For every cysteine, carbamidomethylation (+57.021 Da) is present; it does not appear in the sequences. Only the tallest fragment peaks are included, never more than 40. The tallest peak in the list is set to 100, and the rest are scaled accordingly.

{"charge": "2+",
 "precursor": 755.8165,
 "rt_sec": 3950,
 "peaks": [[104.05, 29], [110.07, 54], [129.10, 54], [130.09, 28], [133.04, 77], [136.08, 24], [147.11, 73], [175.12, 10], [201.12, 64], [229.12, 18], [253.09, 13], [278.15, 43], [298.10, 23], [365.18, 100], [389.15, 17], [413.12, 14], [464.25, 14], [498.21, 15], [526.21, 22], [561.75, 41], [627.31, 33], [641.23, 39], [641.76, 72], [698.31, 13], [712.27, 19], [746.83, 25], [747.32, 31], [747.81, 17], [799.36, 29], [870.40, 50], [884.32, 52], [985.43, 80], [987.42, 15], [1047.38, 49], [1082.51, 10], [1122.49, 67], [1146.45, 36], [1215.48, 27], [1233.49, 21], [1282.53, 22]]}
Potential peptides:
  DICHDAGDYVSMK	secure, 99%
Modifications: only the fixed ones
Error: -2.9 ppm
Backbone bonds with an ion: 11 of 12
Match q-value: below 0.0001
Stretches of unproven order: G7-D8
Annotated peaks: 104.05 -> imm M; 110.07 -> imm H; 129.10 -> y1-H2O; 130.09 -> y1-NH3; 133.04 -> imm C(cam); 136.08 -> imm Y; 147.11 -> y1; 201.12 -> a2; 229.12 -> b2; 253.09 -> internal HD; 278.15 -> y2; 298.10 -> internal CH; 365.18 -> y3; 389.15 -> b3; 413.12 -> internal CHD; 464.25 -> y4; 498.21 -> a4; 526.21 -> b4; 561.75 -> y10^2+; 627.31 -> y5; 641.23 -> b5; 641.76 -> y11^2+; 698.31 -> y12^2+; 712.27 -> b6; 799.36 -> y7; 870.40 -> y8; 884.32 -> b8; 985.43 -> y9; 1047.38 -> b9; 1122.49 -> y10; 1146.45 -> b10; 1215.48 -> b11-H2O; 1233.49 -> b11; 1282.53 -> y11

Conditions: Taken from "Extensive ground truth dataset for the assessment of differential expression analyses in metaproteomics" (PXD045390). Protein cleavage by trypsin. The instrument was Orbitrap Exploris 480, and the fragmentation method was HCD.